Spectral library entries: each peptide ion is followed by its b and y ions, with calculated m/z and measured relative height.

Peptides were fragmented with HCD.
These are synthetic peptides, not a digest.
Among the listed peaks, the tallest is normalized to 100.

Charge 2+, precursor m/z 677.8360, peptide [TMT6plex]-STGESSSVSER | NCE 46
175.119	100	y1
304.162	7	y2
317.202	23	b1
391.194	10	y3
418.250	12	b2
475.271	15	b3
490.262	7	y4
577.294	6	y5
604.314	39	b4
664.326	8	y6
691.346	20	b5
751.358	21	y7
778.378	24	b6
865.410	23	b7
937.422	11	y9
1038.470	5	y10
1180.553	8	b10

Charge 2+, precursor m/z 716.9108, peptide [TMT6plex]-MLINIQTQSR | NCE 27
175.119	42	y1
262.151	9	y2
361.211	100	b1
474.295	87	b2
491.257	13	y4
587.379	59	b3
619.316	27	y5
701.422	59	b4
732.400	18	y6
814.506	48	b5
846.443	61	y7
942.564	30	b6
959.527	57	y8
1043.612	18	b7
1072.611	65	y9
1258.703	11	b9

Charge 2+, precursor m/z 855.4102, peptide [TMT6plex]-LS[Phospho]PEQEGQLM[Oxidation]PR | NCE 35
175.119	19	y1
272.172	50	y2
343.254	100	b1
419.207	4	y3
510.253	33	b2
717.371	15	y6
736.348	14	b4
846.414	17	y7
864.407	11	b5
974.472	9	y8
993.449	9	b6
1178.529	11	b8
1200.568	39	y10

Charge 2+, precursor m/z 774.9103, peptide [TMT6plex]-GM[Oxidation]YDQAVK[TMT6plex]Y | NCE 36
287.192	26	b1
434.227	15	b2
539.339	93	y2
638.407	56	y3
684.373	18	b8²⁺
709.445	38	y4
712.317	26	b4
837.503	100	y5
840.376	10	b5
911.413	21	b6
952.530	29	y6
1010.481	15	b7
1115.593	34	y7

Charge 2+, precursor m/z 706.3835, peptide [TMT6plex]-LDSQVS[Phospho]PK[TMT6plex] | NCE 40
343.254	23	b1
376.276	31	y1
458.281	64	b2
473.328	100	y2
545.313	18	b3
673.372	42	b4
772.440	16	b5

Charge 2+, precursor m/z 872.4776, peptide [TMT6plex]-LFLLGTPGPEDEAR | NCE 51
175.119	52	y1
246.156	41	y2
343.254	100	b1
375.199	28	y3
490.226	7	y4
490.323	70	b2
603.407	30	b3
716.321	3	y6
716.491	8	b4
773.342	2	y7
773.512	7	b5
870.395	5	y8
874.560	1	b6

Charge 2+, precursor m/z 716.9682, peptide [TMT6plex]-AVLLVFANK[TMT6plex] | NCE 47
301.207	100	b1
376.276	21	y1
400.276	94	b2
490.319	17	y2
513.360	78	b3
561.356	13	y3
626.444	41	b4
708.424	12	y4
725.512	10	b5
807.493	4	y5
872.581	2	b6
920.577	2	y6
1033.661	1	y7

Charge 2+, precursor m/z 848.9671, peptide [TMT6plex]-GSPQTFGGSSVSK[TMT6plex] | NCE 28
287.192	21	b1
374.224	100	b2
376.276	37	y1
463.308	52	y2
562.376	11	y3
599.335	26	b4
613.833	11	y10²⁺
649.408	16	y4
662.359	27	y11²⁺
700.383	25	b5
705.875	4	y12²⁺
736.440	9	y5
793.462	15	y6
847.451	29	b6
850.483	66	y7
904.473	10	b7
961.494	6	b8
997.552	19	y8
1048.526	6	b9
1098.599	13	y9
1135.558	6	b10
1234.627	7	b11
1321.659	4	b12
1323.711	24	y11
1410.743	4	y12

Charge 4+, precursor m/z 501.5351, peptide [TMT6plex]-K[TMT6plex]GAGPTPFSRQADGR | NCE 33
175.119	3	y1
232.140	64	y2
294.218	2	b1²⁺
322.728	2	b2²⁺
347.167	1	y3
358.247	4	b3²⁺
386.758	9	b4²⁺
418.204	2	y4
485.808	23	b6²⁺
486.626	5	b10³⁺
517.262	3	y9²⁺
529.312	1	b11³⁺
546.263	4	y5
552.991	2	b12³⁺
591.333	100	b13³⁺
607.869	3	b8²⁺
610.341	4	b14³⁺
644.823	2	y12²⁺
651.385	1	b9²⁺
708.853	2	y14²⁺

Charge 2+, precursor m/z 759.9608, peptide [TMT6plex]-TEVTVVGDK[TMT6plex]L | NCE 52
331.218	52	b1
460.260	100	b2
489.360	19	y2
559.329	33	b3
604.387	1	y3
660.377	26	b4
759.445	4	b5
760.477	2	y5

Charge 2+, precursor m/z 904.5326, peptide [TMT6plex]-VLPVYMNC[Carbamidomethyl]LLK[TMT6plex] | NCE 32
329.239	70	b1
376.276	39	y1
442.323	100	b2
489.360	15	y2
539.375	3	b3
602.444	8	y3
638.444	14	b4
683.875	8	y9²⁺
740.417	8	y10²⁺
762.474	10	y4
801.507	13	b5
876.517	23	y5
932.548	6	b6
1007.558	15	y6
1046.591	3	b7
1170.621	19	y7
1206.621	6	b8
1269.690	6	y8
1319.705	6	b9
1366.742	93	y9
1432.789	9	b10
1479.827	26	y10